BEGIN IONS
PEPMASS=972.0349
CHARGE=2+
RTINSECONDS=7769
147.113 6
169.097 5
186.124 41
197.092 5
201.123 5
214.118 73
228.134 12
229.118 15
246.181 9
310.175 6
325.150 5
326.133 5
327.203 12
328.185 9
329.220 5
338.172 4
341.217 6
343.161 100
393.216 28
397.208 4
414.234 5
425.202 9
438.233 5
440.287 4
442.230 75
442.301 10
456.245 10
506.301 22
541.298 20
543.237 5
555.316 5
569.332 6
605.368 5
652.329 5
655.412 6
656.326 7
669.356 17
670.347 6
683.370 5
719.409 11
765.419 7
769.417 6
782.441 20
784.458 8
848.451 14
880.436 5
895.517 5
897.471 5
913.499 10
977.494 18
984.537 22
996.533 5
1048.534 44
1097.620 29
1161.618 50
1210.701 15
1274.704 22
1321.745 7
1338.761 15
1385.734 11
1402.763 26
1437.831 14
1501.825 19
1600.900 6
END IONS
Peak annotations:
- 147.113: y1 +K
- 246.181: y2 +V
- 393.216: y3 +M[+15.9949]
- 506.301: y4 +L
- 605.368: y5 +V
- 719.409: y6 +N
- 848.451: y7 +E
- 977.494: y8 +E
- 1048.534: y9 +A
- 1161.618: y10 +I
- 1274.704: y11 +I
- 1402.763: y12 +Q
- 1501.825: y13 +V
- 1600.900: y14 +V
- 214.118: b2 +NV
- 343.161: b3 +E
- 442.230: b4 +V
- 541.298: b5 +V
- 669.356: b6 +Q
- 782.441: b7 +I
- 895.517: b8 +I
- 329.220: y3-CH4SO
- 442.301: y4-CH4SO
- 655.412: y6-CH4SO
- 784.458: y7-CH4SO
- 913.499: y8-CH4SO
- 984.537: y9-CH4SO
- 1097.620: y10-CH4SO
- 1210.701: y11-CH4SO
- 1338.761: y12-CH4SO
- 1385.734: y12-NH3
- 1437.831: y13-CH4SO
- 197.092: b2-NH3
- 325.150: b3-H2O
- 326.133: b3-NH3
- 425.202: b4-NH3
- 652.329: b6-NH3
- 765.419: b7-NH3
- 186.124: a2
- 414.234: a4
- 201.123: int. VE-CO
- 228.134: int. VQ
- 229.118: int. VE
- 310.175: int. VEV-H2O
- 327.203: int. VVQ
- 328.185: int. VEV
- 341.217: int. VQI
- 440.287: int. VVQI
- 456.245: int. EVVQ
Interpretation: NVEVVQIIAEENVLM[+15.9949]VK - fairly confident, 90%
Modifications: oxidation on M15
Chemical formula: C85H147N21O28S
Precursor error: +5.5 ppm
Intensity explained: 92%
Backbone bonds with an ion: 15 of 16
Source protein: Large ribosomal subunit protein uL3 (rplC, Q6MJ15)
Position in protein: 188-204

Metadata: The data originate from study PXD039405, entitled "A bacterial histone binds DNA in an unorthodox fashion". Experimental condition: organism: Bdellovibrio bacteriovorus; material: cells; extract: whole cell extract; method: Q Exactive, HCD, 120 min gradient. Digestion protease: trypsin. Frag. method: HCD.